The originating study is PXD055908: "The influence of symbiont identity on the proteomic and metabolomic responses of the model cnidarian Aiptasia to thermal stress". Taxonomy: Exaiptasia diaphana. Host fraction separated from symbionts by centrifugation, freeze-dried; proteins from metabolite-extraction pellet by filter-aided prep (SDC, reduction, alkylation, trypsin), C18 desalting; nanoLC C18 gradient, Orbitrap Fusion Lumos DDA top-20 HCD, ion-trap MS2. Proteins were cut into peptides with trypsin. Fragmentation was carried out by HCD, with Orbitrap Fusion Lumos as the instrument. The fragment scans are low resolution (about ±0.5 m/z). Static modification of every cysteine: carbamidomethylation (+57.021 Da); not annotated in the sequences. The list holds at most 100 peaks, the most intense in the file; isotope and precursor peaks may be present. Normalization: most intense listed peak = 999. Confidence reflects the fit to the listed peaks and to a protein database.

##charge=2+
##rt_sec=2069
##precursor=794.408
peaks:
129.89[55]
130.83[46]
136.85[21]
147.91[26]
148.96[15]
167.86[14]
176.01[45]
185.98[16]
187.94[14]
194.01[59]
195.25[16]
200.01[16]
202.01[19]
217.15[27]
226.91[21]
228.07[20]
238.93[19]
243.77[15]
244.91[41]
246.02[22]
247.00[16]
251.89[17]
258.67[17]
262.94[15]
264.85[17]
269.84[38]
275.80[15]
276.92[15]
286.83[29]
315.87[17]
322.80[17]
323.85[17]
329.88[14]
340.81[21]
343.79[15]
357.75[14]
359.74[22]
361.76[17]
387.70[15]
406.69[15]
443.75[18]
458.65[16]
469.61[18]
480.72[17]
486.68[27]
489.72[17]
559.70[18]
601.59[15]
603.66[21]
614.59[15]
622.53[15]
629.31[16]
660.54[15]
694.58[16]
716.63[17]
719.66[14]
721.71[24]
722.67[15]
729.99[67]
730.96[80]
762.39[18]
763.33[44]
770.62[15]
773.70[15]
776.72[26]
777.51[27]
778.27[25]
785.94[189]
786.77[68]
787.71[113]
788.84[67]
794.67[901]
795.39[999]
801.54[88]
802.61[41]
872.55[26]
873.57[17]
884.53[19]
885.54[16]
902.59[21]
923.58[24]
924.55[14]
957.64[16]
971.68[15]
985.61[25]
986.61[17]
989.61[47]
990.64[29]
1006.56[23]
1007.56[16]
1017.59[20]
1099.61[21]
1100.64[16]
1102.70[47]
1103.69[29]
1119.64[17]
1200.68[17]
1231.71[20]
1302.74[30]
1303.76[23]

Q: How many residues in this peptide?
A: The peptide has 14 residues.

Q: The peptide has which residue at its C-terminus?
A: R, that is, arginine.

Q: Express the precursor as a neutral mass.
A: 1586.801 Da. Working: subtract the proton mass 1.00728 from the m/z, then multiply by 2.

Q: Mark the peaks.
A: 716.63 y6 | 787.71 y7 +A | 902.59 y8 +D | 989.61 y9 +S | 1102.70 y10 +L | 1231.71 y11 +E | 1302.74 y12 +A | 729.99 y13^2 +R | 801.54 b7 | 872.55 b8 +A | 985.61 b9 +L | 1099.61 b10 +N | 614.59 b11^2 +Q | 884.53 y8-H2O | 971.68 y9-H2O | 957.64 a9 | 788.84 y7 isotope | 802.61 b7 isotope | 873.57 b8 isotope | 986.61 b9 isotope | 990.64 y9 isotope | 1100.64 b10 isotope | 1103.69 y10 isotope | 1303.76 y12 isotope

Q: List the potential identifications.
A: ERAELSDALNQVSR [high]

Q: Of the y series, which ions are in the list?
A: y6, y7, y8, y9, y10, y11, y12 and y13.